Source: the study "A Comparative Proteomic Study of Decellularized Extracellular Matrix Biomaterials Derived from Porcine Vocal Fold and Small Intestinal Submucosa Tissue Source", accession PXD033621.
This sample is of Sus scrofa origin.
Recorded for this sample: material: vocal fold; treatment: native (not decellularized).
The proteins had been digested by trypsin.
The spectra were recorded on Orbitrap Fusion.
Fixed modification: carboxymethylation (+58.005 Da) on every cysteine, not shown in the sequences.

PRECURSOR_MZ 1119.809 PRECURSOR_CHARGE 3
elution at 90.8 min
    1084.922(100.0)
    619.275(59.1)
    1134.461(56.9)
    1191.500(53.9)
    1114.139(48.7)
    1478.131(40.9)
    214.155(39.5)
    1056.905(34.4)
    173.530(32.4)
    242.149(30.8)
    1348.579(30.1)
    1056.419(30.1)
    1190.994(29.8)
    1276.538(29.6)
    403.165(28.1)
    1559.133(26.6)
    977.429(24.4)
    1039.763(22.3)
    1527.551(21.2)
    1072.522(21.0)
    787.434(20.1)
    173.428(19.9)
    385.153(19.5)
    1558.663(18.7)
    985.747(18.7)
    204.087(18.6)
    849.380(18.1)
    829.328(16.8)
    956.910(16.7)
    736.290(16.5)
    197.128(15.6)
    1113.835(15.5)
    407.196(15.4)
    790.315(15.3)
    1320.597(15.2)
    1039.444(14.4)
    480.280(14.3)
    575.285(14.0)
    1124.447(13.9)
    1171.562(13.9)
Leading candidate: QICPYGSGIIVGPDDSAVDMDECKEPDVCK
Est. probability: 90%
Mods: only the fixed ones
Chemical formula: C139H217N33O55S4
Theoretical neutral mass: 3356.4081 Da
Cleavages seen: 9 of 29
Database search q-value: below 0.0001
Precursor neutral mass: 3356.405 Da
Peaks accounted for: a2 = 214.155, b2 = 242.149, b3-18 = 385.153, b3 = 403.165, y3 = 407.196, internal PYGSGI = 575.285, y5 = 619.275, b7-17 = 790.315, b9 = 977.429, y18^2+ = 1056.419, b10-18 = 1072.522, y19^2+ = 1084.922, precursor-17^3+ = 1114.139, y20^2+ = 1134.461, b11-18 = 1171.562, y21^2+ = 1190.994, y21^2+ 13C = 1191.500, y27^2+ = 1478.131, y12 = 1527.551, y28^2+ = 1558.663